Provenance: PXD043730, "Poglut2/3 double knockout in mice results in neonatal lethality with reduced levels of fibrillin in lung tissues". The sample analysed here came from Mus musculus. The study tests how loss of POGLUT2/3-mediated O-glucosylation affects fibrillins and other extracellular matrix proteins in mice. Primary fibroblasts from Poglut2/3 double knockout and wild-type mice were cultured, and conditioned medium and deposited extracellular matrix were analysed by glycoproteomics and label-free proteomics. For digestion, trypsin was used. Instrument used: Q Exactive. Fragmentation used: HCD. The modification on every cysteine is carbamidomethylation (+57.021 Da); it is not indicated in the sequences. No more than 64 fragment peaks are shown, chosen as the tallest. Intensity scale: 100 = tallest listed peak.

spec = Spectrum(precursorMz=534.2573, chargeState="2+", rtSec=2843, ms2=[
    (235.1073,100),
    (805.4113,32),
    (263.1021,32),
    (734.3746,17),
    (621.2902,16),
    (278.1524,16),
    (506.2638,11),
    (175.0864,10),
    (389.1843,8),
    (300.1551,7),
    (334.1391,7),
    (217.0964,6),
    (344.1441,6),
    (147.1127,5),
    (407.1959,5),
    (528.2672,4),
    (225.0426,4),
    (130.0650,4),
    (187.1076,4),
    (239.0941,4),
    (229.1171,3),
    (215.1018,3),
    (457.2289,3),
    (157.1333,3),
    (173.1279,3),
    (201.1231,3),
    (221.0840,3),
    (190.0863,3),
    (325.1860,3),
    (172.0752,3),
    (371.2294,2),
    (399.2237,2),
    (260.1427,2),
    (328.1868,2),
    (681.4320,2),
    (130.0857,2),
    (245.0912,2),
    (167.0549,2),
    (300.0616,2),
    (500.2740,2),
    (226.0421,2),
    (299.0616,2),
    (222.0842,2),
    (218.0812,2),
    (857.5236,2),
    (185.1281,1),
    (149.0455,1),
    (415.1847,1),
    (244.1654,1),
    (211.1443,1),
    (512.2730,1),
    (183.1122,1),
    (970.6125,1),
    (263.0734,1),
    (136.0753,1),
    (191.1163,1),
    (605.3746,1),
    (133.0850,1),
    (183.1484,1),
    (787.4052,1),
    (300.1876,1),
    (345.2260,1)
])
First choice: DFALDVEMK
P(correct): 0.99
Matched intensity: 78%
Backbone bonds with an ion: 7 of 8
Protein match: Fibulin-2 (Fbln2, P37889)
Residues: 1190-1198
Measured neutral mass: 1066.500 Da
Order taken from the database: D1-F2
Peak assignments:
235.1073 → a2
805.4113 → y7
263.1021 → b2
734.3746 → y6
621.2902 → y5
278.1524 → y2
506.2638 → y4
389.1843 → y3-H2O
300.1551 → int(ALD)
334.1391 → b3
344.1441 → int(DVE)
147.1127 → y1
407.1959 → y3
187.1076 → int(DV-CO)
229.1171 → int(LD)
215.1018 → int(DV)
457.2289 → int(LDVE)
157.1333 → int(AL-CO)
201.1231 → int(LD-CO)
399.2237 → int(ALDV)
260.1427 → y2-H2O
328.1868 → int(LDV)
130.0857 → y1-NH3
245.0912 → b2-H2O
185.1281 → int(AL)
787.4052 → y7-H2O